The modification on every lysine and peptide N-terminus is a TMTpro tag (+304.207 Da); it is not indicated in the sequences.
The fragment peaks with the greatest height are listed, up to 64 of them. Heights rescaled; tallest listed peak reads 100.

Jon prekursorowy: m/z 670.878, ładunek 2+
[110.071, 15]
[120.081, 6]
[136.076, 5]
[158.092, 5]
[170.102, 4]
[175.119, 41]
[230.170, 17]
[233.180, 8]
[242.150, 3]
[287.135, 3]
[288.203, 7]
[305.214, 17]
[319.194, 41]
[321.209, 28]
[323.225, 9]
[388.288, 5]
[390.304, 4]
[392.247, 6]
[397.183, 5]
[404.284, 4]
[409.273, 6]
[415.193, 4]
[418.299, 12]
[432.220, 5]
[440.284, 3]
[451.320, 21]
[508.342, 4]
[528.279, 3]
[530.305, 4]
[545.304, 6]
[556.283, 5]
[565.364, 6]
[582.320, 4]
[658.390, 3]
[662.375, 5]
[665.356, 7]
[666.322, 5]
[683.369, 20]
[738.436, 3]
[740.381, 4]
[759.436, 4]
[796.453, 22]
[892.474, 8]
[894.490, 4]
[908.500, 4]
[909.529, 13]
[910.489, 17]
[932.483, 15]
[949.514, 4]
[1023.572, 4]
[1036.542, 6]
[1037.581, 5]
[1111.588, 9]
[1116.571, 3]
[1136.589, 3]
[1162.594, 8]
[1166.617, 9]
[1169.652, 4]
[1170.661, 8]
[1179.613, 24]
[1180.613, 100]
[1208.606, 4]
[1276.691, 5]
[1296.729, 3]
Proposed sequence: SW(kyn)TIIQER, 90%
Modified residues: oxidation to kynurenine on W2 | Chemical formula: C53[13C]7H98N14[15N]2O18 | Monoisotopic mass: 1339.7421 Da | Explained intensity: 28% | Cleavages seen: 6 of 7 | Protein: Pikachurin (Egflam, Q4VBE4) | Observed mass: 1339.741 Da | Order taken from the database: Q6-E7
Fragment annotation:
[110.071, 15] n/a
[120.081, 6] n/a
[136.076, 5] n/a
[158.092, 5] y1-NH3
[170.102, 4] n/a
[175.119, 41] y1
[230.170, 17] n/a
[233.180, 8] n/a
[242.150, 3] n/a
[287.135, 3] y2-NH3
[288.203, 7] n/a
[305.214, 17] intact tag
[319.194, 41] n/a
[321.209, 28] n/a
[323.225, 9] n/a
[388.288, 5] n/a
[390.304, 4] n/a
[392.247, 6] b1
[397.183, 5] n/a
[404.284, 4] n/a
[409.273, 6] n/a
[415.193, 4] y3-NH3
[418.299, 12] n/a
[432.220, 5] y3
[440.284, 3] n/a
[451.320, 21] n/a
[508.342, 4] n/a
[528.279, 3] y4-NH3
[530.305, 4] n/a
[545.304, 6] y4
[556.283, 5] n/a
[565.364, 6] n/a
[582.320, 4] b2
[658.390, 3] y5
[662.375, 5] n/a
[665.356, 7] b3-H2O
[666.322, 5] n/a
[683.369, 20] b3
[738.436, 3] n/a
[740.381, 4] n/a
[759.436, 4] y6
[796.453, 22] b4
[892.474, 8] n/a
[894.490, 4] n/a
[908.500, 4] n/a
[909.529, 13] b5
[910.489, 17] n/a
[932.483, 15] y7-NH3
[949.514, 4] y7
[1023.572, 4] n/a
[1036.542, 6] n/a
[1037.581, 5] n/a
[1111.588, 9] n/a
[1116.571, 3] n/a
[1136.589, 3] n/a
[1162.594, 8] n/a
[1166.617, 9] n/a
[1169.652, 4] n/a
[1170.661, 8] n/a
[1179.613, 24] n/a
[1180.613, 100] n/a
[1208.606, 4] n/a
[1276.691, 5] n/a
[1296.729, 3] n/a

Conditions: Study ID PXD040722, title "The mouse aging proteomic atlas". Taxon: Mus musculus. Sample conditions: strain: C57BL/6J; genotype: wild type; mixed in run: ages 6, 15, 24 and 30 months. The proteins had been digested by trypsin. Note that the instrument was Orbitrap Fusion Lumos.